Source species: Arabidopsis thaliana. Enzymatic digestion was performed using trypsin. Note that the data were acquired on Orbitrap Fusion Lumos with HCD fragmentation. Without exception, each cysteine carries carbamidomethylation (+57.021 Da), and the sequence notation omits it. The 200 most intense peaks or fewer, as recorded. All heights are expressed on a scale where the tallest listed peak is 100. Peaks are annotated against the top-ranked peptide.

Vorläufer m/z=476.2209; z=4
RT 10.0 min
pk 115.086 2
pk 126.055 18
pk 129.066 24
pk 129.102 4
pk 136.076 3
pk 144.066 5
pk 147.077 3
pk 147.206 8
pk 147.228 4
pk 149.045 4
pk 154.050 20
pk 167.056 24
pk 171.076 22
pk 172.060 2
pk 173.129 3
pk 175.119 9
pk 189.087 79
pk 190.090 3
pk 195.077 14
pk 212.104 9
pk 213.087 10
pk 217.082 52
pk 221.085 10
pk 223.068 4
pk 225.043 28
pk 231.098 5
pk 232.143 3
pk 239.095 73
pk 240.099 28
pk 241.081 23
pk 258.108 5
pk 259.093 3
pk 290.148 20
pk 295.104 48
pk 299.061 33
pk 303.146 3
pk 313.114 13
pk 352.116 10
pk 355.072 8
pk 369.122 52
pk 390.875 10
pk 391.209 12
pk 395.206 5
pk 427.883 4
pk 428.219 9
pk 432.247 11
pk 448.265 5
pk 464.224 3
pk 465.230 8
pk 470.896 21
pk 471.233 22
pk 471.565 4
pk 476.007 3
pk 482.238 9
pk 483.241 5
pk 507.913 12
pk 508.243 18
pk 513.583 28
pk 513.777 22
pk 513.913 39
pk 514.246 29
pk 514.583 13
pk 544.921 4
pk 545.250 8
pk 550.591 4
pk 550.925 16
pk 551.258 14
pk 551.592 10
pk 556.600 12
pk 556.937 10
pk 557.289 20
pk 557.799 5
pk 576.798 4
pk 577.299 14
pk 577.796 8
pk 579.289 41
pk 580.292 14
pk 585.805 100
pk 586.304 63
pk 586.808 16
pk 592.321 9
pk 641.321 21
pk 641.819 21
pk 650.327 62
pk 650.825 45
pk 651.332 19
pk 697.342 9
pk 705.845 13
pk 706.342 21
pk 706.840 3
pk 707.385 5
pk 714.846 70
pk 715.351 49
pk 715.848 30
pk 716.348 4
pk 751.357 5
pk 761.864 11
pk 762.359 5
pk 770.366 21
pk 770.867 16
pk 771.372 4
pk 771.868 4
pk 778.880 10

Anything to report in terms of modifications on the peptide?
Nope.

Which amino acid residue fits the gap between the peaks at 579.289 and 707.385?
The observed gap, 128.096, agrees with the residue mass of lysine (K), 128.095.

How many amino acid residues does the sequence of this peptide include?
It has 16 residues.

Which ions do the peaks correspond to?
mz,ion
175.12,y1 +R
232.14,y2 +G
395.21,y3 +Y
482.24,y4 +S
579.29,y5 +P
290.15,y5++
707.39,y6 +K
432.25,y7++ +R
513.78,y8++ +Y
557.29,y9++ +S
585.81,y10++ +G
390.88,y10+++
650.33,y11++ +E
714.85,y12++ +E
778.88,y13++ +Q
217.08,b2 +SE
464.22,y4-H2O
576.80,y10-H2O++
577.30,y10-NH3++
641.32,y11-H2O++
705.85,y12-H2O++
706.34,y12-NH3++
770.37,y13-NH3++
189.09,a2
231.10,int(EE-CO)
240.10,int(EQ-H2O)
241.08,int(EE-H2O)
258.11,int(EQ)
259.09,int(EE)
448.27,int(YRK)
136.08,Imm-Y
190.09,a2 M+1
391.21,y10+++ M+1
483.24,y4 M+1
577.80,y10-NH3++ M+1
580.29,y5 M+1
586.30,y10++ M+1
586.81,y10++ M+2
641.82,y11-H2O++ M+1
650.83,y11++ M+1
651.33,y11++ M+2
706.84,y12-NH3++ M+1
715.35,y12++ M+1
715.85,y12++ M+2
716.35,y12++ M+3
770.87,y13-NH3++ M+1
771.37,y13-NH3++ M+2
771.87,y13-NH3++ M+3

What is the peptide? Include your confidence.
SEEQEEGSYRKPSYGR
Estimated confidence: 99%

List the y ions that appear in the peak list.
y1, y2, y3, y4, y5, y6, y7, y8, y9, y10, y11, y12 and y13.

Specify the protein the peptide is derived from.
Uncharacterized protein At5g39570 (At5g39570, Q9FKA5), residues 260 to 275.

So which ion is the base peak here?
The ion y10++ gives the peak at m/z 585.805; it corresponds to the last 10 residues (GSYRKPSYGR), charge 2+.